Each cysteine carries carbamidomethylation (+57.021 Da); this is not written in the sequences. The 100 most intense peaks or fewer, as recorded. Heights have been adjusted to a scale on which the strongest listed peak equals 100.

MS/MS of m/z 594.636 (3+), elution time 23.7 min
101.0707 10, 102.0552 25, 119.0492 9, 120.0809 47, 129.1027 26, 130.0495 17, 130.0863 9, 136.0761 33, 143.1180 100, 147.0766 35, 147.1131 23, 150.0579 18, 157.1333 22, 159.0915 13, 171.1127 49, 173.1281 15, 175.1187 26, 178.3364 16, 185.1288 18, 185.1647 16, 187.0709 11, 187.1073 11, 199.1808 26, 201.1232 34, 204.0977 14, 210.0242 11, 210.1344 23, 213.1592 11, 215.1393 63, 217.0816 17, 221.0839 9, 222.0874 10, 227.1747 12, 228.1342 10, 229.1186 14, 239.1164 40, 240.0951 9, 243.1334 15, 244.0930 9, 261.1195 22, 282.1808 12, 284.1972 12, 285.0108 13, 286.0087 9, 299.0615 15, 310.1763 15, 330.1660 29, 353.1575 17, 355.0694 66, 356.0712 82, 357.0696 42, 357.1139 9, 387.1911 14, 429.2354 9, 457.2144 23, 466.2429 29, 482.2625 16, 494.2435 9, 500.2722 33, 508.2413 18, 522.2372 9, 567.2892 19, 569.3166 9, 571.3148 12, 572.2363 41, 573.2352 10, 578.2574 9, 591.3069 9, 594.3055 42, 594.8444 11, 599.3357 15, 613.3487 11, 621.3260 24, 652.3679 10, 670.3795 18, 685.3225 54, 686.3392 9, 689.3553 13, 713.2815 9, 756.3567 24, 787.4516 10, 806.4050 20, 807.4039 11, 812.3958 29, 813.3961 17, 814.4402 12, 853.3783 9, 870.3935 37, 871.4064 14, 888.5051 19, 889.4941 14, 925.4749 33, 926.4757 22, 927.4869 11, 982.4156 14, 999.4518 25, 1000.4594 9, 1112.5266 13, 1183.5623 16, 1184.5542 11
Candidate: AVTDIVALENALDM[Oxidation]YK
Estimated confidence: secure
PTMs: oxidation on M14
Calculated mass: 1780.8917 Da
Intensity explained: 40%
Protein match: Type II secretion system core protein G (epsG, P45773)
Precursor neutral mass: 1780.886 Da
Residues the ladder does not order: A1-V2, T3-D4
Peak identities: 147.1131 y1, 310.1763 y2, 457.2144 y3, 572.2363 y4, 685.3225 y5, 756.3567 y6, 870.3935 y7, 999.4518 y8, 1112.5266 y9, 1183.5623 y10, 806.4050 y14++, 171.1127 b2, 387.1911 b4, 500.2722 b5, 599.3357 b6, 670.3795 b7, 129.1027 y1-H2O, 130.0863 y1-NH3, 147.0766 y2-NH3++, 508.2413 y4-CH4SO, 621.3260 y5-CH4SO, 853.3783 y7-NH3, 982.4156 y8-NH3, 689.3553 y12-H2O++, 482.2625 b5-H2O, 652.3679 b7-H2O, 143.1180 a2, 284.1972 internal IVA, 330.1660 internal TDI, 429.2354 internal VTDI, 102.0552 imm(E), 136.0761 imm(Y), 573.2352 y4 isotope, 1000.4594 y8 isotope

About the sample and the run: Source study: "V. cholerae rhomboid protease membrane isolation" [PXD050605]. Sample: Vibrio cholerae O1 biovar El Tor str. N16961. Conditions of this sample: strain: N16961; material: membrane fraction; fraction: gel band 10. Proteins were cut into peptides with trypsin. Analysis was carried out on Orbitrap Fusion Lumos.